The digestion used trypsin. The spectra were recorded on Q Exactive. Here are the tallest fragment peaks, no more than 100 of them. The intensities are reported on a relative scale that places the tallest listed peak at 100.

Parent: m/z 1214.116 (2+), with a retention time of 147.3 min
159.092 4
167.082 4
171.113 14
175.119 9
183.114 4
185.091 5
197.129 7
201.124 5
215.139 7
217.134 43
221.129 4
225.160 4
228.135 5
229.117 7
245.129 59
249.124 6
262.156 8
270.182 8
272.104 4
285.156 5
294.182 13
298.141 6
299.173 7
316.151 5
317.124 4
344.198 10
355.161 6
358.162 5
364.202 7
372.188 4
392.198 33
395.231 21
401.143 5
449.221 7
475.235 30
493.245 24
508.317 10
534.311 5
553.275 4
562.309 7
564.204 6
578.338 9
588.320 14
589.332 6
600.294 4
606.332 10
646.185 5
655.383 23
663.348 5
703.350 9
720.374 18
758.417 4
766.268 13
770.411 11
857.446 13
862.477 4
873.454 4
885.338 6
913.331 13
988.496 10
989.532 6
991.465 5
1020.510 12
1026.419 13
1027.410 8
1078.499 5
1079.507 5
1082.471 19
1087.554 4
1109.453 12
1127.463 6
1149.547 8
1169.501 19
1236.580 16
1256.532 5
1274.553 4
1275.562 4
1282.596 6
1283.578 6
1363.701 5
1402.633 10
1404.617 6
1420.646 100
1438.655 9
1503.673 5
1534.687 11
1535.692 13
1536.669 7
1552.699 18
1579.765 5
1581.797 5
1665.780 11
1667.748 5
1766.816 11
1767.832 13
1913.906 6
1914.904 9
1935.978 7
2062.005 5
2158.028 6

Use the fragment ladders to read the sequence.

In neutral form, the 2+ precursor at m/z 1214.116 has a mass of 2426.217 Da.

y ions read from the C-terminal end; the starting point is water plus a proton (19.018):
y2 294.182: +275.164 = a gap (could be F + K, in either order)
y3 395.231: +101.049 = T
y4 508.317: +113.086 = L/I
y5 655.383: +147.066 = F
y6 770.411: +115.028 = D
y7 857.446: +87.035 = S
y8 1020.510: +163.064 = Y
y9 1149.547: +129.037 = E
y10 1236.580: +87.033 = S
y ion 1438.655: +202.075 = a gap (could be A + M, or D + S, in either order)
y ion 1552.699: +114.044 = N
y ion 1665.780: +113.081 = L/I
y ion 1766.816: +101.036 = T
The gap from the last y ion to the whole peptide (MH+) is 660.41, which corresponds to a gap, left open

The b ions, taken from the N-terminus, build up from a proton (1.007):
b2 171.113: +170.106 = a gap (could be A + V, or G + L/I, in either order)
b3 270.182: +99.069 = V

From b 270.182, y 1766.816 and the neutral mass: 391.23 = a gap, left open

These steps get as far as [170.106 Da]V[391.23 Da]TLN[202.075 Da]SEYSDFLT[275.164 Da], leaving the gaps open. I and L are not distinguished.

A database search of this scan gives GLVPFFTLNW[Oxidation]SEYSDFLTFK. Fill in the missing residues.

170.106: GL, 170.106 by calculation
391.23: PFF, 391.190 by calculation
202.075: W[Oxidation], 202.074 by calculation
275.164: FK, 275.163 by calculation
Peptide mass: 2426.183 Da (calculated).

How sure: very likely
Peak identities: y2+ (294.182) | y3+ (395.231) | y4+ (508.317) | y5+ (655.383) | y6+ (770.411) | y7+ (857.446) | y8+ (1020.510) | y9+ (1149.547) | y10+ (1236.580) | y11+ (1438.655) | y12+ (1552.699) | y13+ (1665.780) | y14+ (1766.816) | y15+ (1913.906) | y17+ (2158.028) | y17++ (1079.507) | b2+ (171.113) | b3+ (270.182) | y11-H2O+ (1420.646) | y12-H2O+ (1534.687) | int(VPF) (344.198) | int(PFF) (392.198) | int(PFFT) (493.245) | int(PFFTL) (606.332) | int(PFFTLN) (720.374) | imm. W (159.092) | y12-H2O+ 13C (1535.692) | y14+ 13C (1767.832) | y15+ 13C (1914.904)